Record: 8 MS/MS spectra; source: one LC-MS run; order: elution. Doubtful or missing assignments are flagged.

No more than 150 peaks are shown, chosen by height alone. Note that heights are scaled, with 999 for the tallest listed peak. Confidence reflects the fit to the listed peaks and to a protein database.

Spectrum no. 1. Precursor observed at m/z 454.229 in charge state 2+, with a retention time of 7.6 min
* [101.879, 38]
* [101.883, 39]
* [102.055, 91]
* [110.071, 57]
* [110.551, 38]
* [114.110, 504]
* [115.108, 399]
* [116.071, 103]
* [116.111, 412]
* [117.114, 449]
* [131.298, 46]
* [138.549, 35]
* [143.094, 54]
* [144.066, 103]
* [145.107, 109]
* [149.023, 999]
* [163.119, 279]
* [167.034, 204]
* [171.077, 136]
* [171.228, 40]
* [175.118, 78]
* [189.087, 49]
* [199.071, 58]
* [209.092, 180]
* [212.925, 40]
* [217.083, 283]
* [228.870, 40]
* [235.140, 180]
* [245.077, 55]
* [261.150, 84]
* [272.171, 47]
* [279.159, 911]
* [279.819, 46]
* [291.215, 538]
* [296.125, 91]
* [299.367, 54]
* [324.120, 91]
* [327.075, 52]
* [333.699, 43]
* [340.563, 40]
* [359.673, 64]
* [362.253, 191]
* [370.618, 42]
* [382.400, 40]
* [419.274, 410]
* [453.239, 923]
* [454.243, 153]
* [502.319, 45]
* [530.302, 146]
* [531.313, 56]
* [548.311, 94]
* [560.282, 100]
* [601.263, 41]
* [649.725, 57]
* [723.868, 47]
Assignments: 102.055 immonium E, 114.110 tag reporter, 115.108 tag reporter, 116.111 tag reporter, 117.114 tag reporter, 144.066 b1, 291.215 y1, 362.253 y2, 419.274 y3, 530.302 y4-H2O, 548.311 y4
Peptide candidates:
1. (ac)-TTDEGAK(itraq4) (likely)

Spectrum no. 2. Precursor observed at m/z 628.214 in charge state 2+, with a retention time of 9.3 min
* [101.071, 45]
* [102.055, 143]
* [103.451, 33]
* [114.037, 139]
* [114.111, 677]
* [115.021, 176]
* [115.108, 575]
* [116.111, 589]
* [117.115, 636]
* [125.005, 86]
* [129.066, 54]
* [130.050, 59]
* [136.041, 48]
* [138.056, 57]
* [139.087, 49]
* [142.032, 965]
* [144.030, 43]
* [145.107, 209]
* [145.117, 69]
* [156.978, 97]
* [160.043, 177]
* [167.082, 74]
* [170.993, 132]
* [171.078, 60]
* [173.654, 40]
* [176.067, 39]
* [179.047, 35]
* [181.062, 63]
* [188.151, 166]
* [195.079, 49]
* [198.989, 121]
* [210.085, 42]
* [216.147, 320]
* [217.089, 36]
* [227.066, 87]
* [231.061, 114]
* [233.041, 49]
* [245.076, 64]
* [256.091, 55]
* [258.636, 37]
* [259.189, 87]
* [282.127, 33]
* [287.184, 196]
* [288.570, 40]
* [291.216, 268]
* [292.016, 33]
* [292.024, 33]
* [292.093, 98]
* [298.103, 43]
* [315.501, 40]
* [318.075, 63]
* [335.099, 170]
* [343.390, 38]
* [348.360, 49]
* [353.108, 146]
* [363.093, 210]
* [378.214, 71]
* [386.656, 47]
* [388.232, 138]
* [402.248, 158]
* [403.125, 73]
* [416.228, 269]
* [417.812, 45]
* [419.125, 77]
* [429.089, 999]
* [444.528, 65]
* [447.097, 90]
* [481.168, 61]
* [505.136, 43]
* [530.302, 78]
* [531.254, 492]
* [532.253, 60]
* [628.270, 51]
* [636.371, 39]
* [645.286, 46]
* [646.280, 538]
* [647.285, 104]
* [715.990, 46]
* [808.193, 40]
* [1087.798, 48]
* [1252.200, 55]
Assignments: nothing assigned
Peptide candidates: no peptide assigned

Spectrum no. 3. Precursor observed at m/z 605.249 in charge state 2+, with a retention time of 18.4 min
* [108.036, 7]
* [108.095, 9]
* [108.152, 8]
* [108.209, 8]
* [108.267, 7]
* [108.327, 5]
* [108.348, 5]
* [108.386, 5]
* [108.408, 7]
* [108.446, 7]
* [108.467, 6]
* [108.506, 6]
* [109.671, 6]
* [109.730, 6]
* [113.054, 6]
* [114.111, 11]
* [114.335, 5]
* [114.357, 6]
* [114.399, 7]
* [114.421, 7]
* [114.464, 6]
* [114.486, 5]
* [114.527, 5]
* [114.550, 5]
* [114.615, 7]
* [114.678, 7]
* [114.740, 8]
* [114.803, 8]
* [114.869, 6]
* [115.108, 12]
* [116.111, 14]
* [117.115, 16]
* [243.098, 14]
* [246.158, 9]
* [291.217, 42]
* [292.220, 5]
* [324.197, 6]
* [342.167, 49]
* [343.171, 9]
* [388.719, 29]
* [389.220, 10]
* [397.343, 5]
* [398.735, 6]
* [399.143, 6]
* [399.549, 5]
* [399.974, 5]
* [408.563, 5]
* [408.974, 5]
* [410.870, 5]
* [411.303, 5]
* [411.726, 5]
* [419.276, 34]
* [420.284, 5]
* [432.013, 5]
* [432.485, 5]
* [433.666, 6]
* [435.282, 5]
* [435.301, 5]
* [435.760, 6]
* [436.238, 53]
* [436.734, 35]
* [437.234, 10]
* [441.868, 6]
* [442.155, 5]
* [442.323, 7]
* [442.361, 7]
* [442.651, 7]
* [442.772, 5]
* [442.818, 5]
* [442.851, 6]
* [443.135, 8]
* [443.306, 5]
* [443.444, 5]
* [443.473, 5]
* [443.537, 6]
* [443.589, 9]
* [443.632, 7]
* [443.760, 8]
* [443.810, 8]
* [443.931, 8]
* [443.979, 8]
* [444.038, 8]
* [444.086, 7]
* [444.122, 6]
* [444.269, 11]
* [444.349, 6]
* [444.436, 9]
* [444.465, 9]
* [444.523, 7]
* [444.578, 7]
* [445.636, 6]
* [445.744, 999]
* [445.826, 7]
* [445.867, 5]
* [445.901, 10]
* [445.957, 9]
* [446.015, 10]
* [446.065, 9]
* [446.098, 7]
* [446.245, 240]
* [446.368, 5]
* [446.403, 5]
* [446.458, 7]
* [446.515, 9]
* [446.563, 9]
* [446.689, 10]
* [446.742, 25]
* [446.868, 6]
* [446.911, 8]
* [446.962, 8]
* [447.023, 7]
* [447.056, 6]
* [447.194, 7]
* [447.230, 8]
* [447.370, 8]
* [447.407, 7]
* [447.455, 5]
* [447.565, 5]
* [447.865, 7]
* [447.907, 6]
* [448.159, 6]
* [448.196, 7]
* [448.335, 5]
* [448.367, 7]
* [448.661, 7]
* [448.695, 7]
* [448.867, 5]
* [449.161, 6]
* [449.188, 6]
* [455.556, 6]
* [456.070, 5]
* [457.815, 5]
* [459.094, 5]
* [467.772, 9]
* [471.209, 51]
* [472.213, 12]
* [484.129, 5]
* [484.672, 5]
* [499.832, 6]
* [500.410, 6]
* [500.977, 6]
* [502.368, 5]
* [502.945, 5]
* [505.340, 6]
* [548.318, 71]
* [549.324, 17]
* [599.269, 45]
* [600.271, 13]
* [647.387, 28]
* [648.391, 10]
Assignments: nothing assigned
Peptide candidates: unknown

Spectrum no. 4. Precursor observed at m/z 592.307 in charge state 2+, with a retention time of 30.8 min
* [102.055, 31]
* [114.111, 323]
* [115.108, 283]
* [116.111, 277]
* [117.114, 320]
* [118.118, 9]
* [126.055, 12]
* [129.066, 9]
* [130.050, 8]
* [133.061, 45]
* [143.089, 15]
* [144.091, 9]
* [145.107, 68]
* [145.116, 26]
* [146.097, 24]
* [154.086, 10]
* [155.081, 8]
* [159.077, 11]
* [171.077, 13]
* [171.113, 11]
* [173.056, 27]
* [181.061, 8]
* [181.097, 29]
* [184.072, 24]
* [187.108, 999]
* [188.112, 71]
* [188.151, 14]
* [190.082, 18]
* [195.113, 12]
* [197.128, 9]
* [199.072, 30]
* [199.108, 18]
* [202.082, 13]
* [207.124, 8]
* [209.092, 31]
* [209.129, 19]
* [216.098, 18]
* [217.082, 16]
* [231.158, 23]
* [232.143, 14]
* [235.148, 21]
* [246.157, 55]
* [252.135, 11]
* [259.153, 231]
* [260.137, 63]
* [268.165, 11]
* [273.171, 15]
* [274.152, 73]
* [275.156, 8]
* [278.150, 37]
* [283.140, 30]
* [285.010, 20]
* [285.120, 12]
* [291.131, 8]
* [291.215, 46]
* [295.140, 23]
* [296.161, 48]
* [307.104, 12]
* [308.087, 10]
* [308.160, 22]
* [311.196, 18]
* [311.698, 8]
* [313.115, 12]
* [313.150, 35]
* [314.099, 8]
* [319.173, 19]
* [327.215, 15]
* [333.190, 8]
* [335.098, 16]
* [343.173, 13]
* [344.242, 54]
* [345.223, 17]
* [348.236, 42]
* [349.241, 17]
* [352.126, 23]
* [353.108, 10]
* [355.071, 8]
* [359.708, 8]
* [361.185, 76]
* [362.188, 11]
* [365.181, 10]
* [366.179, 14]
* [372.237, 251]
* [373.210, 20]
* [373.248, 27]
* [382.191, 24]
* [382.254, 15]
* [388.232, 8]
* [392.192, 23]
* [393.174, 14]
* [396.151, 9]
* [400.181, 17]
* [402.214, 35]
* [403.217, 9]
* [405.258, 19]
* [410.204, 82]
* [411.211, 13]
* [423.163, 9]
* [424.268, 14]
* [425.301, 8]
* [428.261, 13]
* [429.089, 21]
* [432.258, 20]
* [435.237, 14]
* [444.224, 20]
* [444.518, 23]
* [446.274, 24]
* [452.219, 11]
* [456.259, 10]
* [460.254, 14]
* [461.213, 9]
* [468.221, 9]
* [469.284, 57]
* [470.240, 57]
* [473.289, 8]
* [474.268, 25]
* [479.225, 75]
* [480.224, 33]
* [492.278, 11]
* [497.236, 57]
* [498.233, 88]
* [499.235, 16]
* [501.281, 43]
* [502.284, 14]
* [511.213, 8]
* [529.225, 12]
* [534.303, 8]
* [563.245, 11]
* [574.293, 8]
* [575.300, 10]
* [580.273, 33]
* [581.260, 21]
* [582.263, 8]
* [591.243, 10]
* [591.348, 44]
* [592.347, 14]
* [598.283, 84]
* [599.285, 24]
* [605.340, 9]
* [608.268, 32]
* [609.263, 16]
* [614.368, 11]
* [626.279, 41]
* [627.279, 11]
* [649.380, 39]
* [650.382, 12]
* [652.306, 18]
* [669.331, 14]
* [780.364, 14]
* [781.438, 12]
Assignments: 102.055 immonium E, 114.111 tag reporter, 115.108 tag reporter, 116.111 tag reporter, 117.114 tag reporter, 118.118 tag reporter isotope, 171.113 PT-CO internal, 181.097 PT-H2O internal, 184.072 NS-H2O internal, 187.108 y2, 188.112 y2 isotope, 195.113 PP internal, 199.072 SE-H2O internal, 199.108 PT internal, 202.082 NS internal, 216.098 TN internal, 217.082 SE internal, 231.158 a1, 259.153 b1, 278.150 PPT-H2O internal, 295.140 PTN-H2O internal, 296.161 PPT internal, 313.150 PTN internal, 344.242 a2, 372.237 b2, 400.181 PTNS internal, 410.204 PPTN internal, 411.211 PPTN internal isotope, 497.236 PPTNS internal, 529.225 PTNSE internal, 626.279 PPTNSE internal, 627.279 PPTNSE internal isotope, 649.380 b5-H2O, 650.382 b5-H2O isotope, 781.438 b6
Peptide candidates:
1. (itraq4)-NLPPTNSEPA (long shot)

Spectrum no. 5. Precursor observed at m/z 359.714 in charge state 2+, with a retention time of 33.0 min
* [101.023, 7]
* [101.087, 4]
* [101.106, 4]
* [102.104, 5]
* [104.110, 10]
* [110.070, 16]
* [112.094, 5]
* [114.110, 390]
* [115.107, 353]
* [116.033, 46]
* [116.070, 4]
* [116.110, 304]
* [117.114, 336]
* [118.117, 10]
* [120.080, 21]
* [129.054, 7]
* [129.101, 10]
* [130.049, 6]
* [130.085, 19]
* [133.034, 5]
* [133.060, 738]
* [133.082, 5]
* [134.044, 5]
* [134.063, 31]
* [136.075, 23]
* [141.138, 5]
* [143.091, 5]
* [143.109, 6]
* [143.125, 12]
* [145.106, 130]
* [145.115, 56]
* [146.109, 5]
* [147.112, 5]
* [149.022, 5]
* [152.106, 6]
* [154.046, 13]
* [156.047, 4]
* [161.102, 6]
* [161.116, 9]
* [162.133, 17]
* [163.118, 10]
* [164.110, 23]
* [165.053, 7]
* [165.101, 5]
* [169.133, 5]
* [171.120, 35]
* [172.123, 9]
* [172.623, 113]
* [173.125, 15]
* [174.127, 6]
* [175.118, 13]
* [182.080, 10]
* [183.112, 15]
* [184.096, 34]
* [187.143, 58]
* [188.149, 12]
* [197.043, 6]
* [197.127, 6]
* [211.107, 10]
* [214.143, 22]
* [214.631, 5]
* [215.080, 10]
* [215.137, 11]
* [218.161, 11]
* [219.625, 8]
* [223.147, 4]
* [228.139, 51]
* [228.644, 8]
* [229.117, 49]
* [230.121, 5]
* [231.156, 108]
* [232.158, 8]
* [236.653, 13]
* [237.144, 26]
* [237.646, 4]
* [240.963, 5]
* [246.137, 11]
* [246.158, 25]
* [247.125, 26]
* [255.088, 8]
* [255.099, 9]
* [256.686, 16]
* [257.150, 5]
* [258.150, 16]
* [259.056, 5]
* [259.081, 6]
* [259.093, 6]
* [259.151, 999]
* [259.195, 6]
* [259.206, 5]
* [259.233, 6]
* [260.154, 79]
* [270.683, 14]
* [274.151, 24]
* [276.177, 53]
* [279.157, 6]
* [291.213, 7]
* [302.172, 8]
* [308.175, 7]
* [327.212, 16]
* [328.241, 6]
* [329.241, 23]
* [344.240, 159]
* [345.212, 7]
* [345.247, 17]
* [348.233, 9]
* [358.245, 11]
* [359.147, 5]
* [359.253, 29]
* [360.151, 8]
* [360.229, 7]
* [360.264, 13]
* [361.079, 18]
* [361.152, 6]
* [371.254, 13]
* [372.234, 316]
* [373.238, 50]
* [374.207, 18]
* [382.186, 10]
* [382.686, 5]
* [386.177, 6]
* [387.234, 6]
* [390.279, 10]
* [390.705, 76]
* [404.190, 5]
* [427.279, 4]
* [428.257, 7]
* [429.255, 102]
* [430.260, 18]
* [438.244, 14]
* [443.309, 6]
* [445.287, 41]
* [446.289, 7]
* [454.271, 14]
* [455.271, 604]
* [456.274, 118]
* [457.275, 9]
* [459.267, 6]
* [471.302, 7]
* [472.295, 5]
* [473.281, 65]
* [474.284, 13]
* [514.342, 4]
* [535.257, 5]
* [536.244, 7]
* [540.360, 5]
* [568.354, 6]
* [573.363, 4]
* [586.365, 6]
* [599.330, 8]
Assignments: nothing assigned
Peptide candidates: no peptide assigned

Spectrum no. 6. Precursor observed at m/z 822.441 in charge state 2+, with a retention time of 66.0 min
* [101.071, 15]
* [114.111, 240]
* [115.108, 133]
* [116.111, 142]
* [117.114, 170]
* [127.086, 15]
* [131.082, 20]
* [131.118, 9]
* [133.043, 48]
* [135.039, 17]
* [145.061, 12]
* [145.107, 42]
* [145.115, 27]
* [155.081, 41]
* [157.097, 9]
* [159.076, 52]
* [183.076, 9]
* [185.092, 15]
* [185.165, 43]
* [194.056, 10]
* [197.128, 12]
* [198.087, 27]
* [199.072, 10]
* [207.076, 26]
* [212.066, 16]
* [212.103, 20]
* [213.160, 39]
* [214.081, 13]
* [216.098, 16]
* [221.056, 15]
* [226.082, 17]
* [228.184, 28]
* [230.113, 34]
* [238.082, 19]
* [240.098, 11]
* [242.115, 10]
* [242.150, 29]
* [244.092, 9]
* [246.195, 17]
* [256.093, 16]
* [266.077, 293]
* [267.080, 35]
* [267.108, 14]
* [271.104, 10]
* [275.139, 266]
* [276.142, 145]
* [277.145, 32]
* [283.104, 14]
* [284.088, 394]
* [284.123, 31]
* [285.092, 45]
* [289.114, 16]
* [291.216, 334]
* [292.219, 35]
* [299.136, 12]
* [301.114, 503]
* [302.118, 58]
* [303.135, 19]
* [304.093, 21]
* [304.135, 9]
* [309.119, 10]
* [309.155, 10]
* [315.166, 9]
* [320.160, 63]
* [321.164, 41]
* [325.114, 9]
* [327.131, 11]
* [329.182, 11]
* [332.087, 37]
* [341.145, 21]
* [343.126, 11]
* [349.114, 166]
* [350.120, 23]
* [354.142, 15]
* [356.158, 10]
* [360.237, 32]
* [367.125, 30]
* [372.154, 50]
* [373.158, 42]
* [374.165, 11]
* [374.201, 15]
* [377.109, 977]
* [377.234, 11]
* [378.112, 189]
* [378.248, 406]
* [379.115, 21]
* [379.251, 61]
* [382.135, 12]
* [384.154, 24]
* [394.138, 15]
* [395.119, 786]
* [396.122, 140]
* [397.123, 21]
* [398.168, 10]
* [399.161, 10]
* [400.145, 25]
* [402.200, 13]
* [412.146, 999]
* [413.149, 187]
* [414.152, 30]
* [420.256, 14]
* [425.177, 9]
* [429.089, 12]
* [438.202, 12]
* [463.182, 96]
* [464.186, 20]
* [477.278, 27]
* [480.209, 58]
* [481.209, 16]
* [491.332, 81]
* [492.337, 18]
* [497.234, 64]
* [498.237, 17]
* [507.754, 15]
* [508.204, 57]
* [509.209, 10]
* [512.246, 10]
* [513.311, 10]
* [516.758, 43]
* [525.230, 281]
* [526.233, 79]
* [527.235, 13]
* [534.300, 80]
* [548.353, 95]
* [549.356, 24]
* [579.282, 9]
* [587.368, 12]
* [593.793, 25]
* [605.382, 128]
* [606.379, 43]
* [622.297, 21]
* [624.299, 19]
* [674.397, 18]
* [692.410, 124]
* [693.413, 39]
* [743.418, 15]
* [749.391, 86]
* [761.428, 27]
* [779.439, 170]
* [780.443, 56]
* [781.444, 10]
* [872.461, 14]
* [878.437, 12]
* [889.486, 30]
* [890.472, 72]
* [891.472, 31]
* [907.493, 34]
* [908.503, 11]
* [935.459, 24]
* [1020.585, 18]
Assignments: nothing assigned
Peptide candidates: none found

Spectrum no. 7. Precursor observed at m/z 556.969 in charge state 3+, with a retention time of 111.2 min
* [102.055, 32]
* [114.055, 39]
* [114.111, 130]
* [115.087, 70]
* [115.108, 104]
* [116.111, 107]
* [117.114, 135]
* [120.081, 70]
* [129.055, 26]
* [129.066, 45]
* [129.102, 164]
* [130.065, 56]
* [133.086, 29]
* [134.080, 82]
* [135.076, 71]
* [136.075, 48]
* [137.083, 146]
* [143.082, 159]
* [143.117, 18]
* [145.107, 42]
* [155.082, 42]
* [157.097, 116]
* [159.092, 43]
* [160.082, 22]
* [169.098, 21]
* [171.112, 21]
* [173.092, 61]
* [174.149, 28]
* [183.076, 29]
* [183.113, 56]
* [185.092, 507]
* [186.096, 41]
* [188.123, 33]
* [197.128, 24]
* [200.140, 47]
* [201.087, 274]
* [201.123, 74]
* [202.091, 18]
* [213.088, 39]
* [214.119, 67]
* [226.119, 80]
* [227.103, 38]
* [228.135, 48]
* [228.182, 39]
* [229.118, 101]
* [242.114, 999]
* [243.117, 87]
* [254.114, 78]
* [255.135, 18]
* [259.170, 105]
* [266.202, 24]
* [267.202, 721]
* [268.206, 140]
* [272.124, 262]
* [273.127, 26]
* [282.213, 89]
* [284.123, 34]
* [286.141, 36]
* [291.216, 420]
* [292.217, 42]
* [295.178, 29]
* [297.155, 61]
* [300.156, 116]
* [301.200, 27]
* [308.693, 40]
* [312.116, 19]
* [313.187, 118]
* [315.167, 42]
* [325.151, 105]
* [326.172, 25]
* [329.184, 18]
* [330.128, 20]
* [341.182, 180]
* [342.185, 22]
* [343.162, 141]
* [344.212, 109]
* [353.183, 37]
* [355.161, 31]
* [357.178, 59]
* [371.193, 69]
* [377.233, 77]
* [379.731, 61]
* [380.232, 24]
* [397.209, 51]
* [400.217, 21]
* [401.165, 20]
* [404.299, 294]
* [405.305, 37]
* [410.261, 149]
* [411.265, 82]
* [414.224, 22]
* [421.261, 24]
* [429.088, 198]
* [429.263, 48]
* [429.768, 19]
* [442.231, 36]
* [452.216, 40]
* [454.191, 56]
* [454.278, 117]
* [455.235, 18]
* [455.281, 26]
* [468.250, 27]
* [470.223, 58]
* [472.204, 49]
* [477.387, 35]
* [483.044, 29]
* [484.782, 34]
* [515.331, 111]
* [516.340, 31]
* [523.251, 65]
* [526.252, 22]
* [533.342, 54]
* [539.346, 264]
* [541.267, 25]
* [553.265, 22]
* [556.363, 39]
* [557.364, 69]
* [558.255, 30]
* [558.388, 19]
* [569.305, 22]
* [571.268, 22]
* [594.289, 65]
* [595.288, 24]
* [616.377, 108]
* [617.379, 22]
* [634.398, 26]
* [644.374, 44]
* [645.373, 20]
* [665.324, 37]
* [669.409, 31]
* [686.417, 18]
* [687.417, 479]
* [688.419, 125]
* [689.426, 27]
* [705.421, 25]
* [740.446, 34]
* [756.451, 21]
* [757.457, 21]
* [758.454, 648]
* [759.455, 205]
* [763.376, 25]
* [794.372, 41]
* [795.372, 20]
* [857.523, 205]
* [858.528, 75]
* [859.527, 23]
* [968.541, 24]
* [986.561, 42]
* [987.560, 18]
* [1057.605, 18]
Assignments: nothing assigned
Peptide candidates: unassigned

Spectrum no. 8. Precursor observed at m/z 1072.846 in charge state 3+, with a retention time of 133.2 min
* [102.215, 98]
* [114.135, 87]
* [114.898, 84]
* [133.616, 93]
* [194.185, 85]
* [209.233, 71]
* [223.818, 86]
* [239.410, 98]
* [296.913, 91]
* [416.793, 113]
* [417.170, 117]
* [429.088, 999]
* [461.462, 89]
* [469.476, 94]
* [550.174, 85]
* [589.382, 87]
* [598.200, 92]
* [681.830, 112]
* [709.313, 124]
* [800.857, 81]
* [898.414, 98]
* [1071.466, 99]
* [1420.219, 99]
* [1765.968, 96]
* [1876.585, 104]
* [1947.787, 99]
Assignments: nothing assigned
Peptide candidates: unidentified

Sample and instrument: Organism: Homo sapiens. Quantitative proteomics comparing a metastatic clone of the colorectal cancer cell line HCT116 with its non-metastatic parent clone. Samples were iTRAQ 4-plex labelled (metastatic: 116/117. iTRAQ 4-plex labelled peptides from HCT116 clones, SCX fractionation, reversed-phase LC-MS/MS on LTQ Orbitrap Velos with HCD (and CID) fragmentation. Recorded for this sample: strain: HCT116; material: cells; health: colorectal cancer; itraq mix: metastatic clone (116, 117) vs non-metastatic parent clone (114, 115). For digestion, trypsin was used. Instrument | LTQ Orbitrap Velos.